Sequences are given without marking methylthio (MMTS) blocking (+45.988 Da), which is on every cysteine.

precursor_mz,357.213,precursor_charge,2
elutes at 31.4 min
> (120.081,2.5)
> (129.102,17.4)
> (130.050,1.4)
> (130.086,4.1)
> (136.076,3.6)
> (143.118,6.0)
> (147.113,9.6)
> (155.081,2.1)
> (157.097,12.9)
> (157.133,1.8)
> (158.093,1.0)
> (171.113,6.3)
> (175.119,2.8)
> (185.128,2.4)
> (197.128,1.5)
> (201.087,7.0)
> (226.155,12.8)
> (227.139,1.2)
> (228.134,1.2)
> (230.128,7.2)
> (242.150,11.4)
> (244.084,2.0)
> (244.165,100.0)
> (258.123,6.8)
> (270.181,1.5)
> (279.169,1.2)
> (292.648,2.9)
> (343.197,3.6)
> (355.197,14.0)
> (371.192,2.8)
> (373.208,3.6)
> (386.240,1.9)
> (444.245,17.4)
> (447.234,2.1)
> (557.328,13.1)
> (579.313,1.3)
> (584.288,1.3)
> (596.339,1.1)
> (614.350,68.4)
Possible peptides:
#1 VGLAEPK (prob. 0.99)
PTMs: none
Calculated monoisotopic mass: 712.4119 Da
Matched intensity: 87%
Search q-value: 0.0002
Order not fixed by the main ion series: none
Annotation:
> (120.081,2.5) "unknown"
> (129.102,17.4) "a(2)"
> (130.050,1.4) "unknown"
> (130.086,4.1) "y(1)-NH3"
> (136.076,3.6) "unknown"
> (143.118,6.0) "internal GL-CO"
> (147.113,9.6) "y(1)"
> (155.081,2.1) "unknown"
> (157.097,12.9) "b(2)"
> (157.133,1.8) "internal LA-CO"
> (158.093,1.0) "unknown"
> (171.113,6.3) "internal GL"
> (175.119,2.8) "unknown"
> (185.128,2.4) "internal LA"
> (197.128,1.5) "unknown"
> (201.087,7.0) "internal AE"
> (226.155,12.8) "y(2)-H2O"
> (227.139,1.2) "y(2)-NH3"
> (228.134,1.2) "unknown"
> (230.128,7.2) "unknown"
> (242.150,11.4) "internal GLA"
> (244.084,2.0) "unknown"
> (244.165,100.0) "y(2)"
> (258.123,6.8) "unknown"
> (270.181,1.5) "b(3)"
> (279.169,1.2) "y(5)^2+"
> (292.648,2.9) "unknown"
> (343.197,3.6) "unknown"
> (355.197,14.0) "y(3)-H2O"
> (371.192,2.8) "internal GLAE"
> (373.208,3.6) "y(3)"
> (386.240,1.9) "unknown"
> (444.245,17.4) "y(4)"
> (447.234,2.1) "unknown"
> (557.328,13.1) "y(5)"
> (579.313,1.3) "unknown"
> (584.288,1.3) "unknown"
> (596.339,1.1) "y(6)-H2O"
> (614.350,68.4) "y(6)"

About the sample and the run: The sample originates from Marchantia polymorpha. The proteins were cleaved with trypsin. Tandem mass spectra were obtained on Orbitrap Exploris 480 by means of HCD fragmentation.